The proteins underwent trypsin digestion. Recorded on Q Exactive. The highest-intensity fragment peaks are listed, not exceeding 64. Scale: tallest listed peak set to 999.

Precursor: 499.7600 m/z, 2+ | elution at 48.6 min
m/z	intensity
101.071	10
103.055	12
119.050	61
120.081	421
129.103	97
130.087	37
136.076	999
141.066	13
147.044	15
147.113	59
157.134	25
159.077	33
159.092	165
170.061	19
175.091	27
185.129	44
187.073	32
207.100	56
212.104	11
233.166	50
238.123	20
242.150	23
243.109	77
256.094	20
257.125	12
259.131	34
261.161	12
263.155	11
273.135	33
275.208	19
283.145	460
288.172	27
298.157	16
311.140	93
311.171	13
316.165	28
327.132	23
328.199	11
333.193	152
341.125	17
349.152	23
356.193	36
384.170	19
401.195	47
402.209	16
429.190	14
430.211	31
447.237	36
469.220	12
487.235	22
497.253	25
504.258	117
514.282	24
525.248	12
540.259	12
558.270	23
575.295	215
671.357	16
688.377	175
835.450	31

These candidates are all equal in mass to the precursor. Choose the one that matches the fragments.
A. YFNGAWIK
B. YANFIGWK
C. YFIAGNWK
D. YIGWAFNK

YFIAGNWK, option C. Matched ions (b and y): 4 for A, 4 for B, 8 for C and 2 for D.

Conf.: 0.99
Peak annotations: imm. Y 136.08; a2 283.15; imm. F 120.08; y5 575.30; y6 688.38; imm. W 159.09; y2 333.19; y4 504.26; y1-H2O 129.10; b2 311.14; int AGN 243.11; y1 147.11; int FI-CO 233.17; int IA 185.13; y1-NH3 130.09; int IAGN 356.19; y3 447.24; y7 835.45; y3-NH3 430.21; y2-NH3 316.17; int IA-CO 157.13; int IAG 242.15; y5-NH3 558.27; y4-NH3 487.24; y6-NH3 671.36; int AGNW 429.19; int FI 261.16